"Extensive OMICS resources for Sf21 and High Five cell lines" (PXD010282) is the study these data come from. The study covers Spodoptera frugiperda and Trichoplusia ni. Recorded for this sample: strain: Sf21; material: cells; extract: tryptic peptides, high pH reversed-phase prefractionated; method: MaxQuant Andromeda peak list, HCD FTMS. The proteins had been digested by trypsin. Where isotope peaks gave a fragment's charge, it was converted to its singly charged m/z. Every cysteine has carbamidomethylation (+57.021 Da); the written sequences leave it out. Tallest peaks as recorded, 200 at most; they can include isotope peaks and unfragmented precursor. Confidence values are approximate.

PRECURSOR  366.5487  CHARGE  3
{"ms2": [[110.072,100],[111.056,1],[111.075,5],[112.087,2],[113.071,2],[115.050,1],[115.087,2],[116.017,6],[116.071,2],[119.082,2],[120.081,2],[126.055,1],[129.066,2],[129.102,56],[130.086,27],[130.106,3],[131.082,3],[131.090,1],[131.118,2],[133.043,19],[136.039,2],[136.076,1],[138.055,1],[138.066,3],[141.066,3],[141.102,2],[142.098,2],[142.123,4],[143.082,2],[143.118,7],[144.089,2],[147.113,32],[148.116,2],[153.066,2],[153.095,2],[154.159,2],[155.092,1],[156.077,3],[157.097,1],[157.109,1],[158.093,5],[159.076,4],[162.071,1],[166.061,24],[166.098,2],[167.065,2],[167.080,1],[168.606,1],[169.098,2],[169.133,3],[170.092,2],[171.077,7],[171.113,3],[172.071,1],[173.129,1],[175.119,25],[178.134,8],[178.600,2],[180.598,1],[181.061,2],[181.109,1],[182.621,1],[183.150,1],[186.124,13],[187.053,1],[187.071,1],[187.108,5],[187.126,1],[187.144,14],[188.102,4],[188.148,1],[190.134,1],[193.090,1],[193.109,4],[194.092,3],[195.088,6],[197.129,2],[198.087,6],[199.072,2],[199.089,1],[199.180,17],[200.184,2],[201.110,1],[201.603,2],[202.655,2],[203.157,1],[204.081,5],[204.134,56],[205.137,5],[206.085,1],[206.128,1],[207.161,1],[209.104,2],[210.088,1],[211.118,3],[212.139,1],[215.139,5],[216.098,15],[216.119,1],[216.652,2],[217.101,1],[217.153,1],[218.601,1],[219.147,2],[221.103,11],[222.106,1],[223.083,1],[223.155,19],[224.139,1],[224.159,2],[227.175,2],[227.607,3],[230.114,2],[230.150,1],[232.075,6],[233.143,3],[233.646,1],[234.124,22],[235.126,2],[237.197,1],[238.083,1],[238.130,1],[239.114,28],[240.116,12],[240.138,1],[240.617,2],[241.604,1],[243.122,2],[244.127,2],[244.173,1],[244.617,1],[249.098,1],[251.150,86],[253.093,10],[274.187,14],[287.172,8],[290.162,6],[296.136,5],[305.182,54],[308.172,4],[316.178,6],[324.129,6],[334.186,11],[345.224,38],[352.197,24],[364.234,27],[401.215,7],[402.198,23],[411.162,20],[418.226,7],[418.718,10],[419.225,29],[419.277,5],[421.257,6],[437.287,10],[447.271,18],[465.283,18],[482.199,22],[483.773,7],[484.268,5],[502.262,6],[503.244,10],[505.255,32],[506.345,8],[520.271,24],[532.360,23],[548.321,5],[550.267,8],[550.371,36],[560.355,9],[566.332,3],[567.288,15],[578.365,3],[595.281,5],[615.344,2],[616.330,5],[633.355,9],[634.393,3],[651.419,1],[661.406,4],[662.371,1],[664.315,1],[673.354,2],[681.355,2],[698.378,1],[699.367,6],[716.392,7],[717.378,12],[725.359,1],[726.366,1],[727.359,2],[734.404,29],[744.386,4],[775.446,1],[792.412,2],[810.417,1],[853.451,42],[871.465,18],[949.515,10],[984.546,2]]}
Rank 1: LLHTLTNTGK 99%
Modified residues: none | Molecular formula: C48H84N14O15 | Calculated mass: 1096.6241 Da | Precursor error: +0.2 ppm | Precursor neutral mass: 1096.624 Da | Stretches of unproven order: none
Peak labels: 147.11 = y1 | 204.13 = y2 | 305.18 = y3 | 153.10 = y3(2+) | 419.23 = y4 | 520.27 = y5 | 633.36 = y6 | 734.40 = y7 | 871.47 = y8 | 984.55 = y9 | 227.18 = b2 | 364.23 = b3 | 182.62 = b3(2+) | 465.28 = b4 | 233.14 = b4(2+) | 578.37 = b5 | 129.10 = y1-H2O | 130.09 = y1-NH3 | 186.12 = y2-H2O | 187.11 = y2-NH3 | 287.17 = y3-H2O | 144.09 = y3-H2O(2+) | 401.22 = y4-H2O | 402.20 = y4-NH3 | 201.11 = y4-H2O(2+) | 201.60 = y4-NH3(2+) | 502.26 = y5-H2O | 503.24 = y5-NH3 | 615.34 = y6-H2O | 616.33 = y6-NH3 | 716.39 = y7-H2O | 717.38 = y7-NH3 | 853.45 = y8-H2O | 483.77 = y9-H2O(2+) | 484.27 = y9-NH3(2+) | 447.27 = b4-H2O | 224.14 = b4-H2O(2+) | 560.36 = b5-H2O | 661.41 = b6-H2O | 775.45 = b7-H2O | 199.18 = a2 | 437.29 = a4 | 550.37 = a5 | 131.08 = int. TG-CO | 141.07 = int. TG-H2O | 159.08 = int. TG | 187.14 = int. TL-CO | 188.10 = int. TN-CO | 197.13 = int. TL-H2O | 198.09 = int. TN-H2O | 211.12 = int. HT-CO | 215.14 = int. TL | 216.10 = int. TN | 221.10 = int. HT-H2O | 223.16 = int. LH-CO | 239.11 = int. HT | 251.15 = int. LH | 334.19 = int. LHT-H2O | 352.20 = int. LHT | 110.07 = imm H | 111.08 = imm H 13C | 130.11 = y1-H2O 13C | 131.09 = y1-NH3 13C | 148.12 = y1 13C | 188.15 = int. TL-CO 13C | 199.09 = int. TN-H2O 13C | 200.18 = a2 13C | 205.14 = y2 13C | 217.10 = int. TN 13C | 222.11 = int. HT-H2O 13C | 224.16 = int. LH-CO 13C | 233.65 = b4(2+) 13C